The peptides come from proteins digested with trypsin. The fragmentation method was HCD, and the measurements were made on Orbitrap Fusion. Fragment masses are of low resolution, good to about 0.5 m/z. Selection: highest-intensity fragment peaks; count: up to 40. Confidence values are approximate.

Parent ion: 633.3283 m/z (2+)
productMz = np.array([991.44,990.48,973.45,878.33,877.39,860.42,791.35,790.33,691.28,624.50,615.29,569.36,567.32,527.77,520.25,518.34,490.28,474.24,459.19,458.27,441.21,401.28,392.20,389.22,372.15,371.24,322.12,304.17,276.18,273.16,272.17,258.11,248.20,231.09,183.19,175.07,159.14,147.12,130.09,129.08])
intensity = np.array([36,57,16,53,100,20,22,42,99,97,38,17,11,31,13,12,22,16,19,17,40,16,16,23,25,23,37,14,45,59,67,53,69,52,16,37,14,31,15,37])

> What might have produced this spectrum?
1. QFLSVSNSQQK	high

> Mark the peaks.
129.08 y1-18; 147.12 y1; 248.20 a2; 258.11 b2-18; 276.18 b2; 371.24 b3-18; 372.15 b3-17; 389.22 b3; 458.27 b4-18; 459.19 b4-17; 490.28 y4; 569.36 y10(2+); 624.50 parent-18(2+); 691.28 y6; 790.33 y7; 791.35 y7+i; 860.42 y8-17; 877.39 y8; 878.33 y8+i; 973.45 b9-18 or y9-17; 990.48 y9

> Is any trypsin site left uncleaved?
It has none.

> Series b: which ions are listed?
b2 and b3.

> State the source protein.
Translation initiation factor eIF2B subunit gamma (eif2b3.L, A0A8J1MVN3), residues 245 to 255.

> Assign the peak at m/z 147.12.
m/z: 147.12 | Ion: y1 | Description: the last residue (K), charge 1+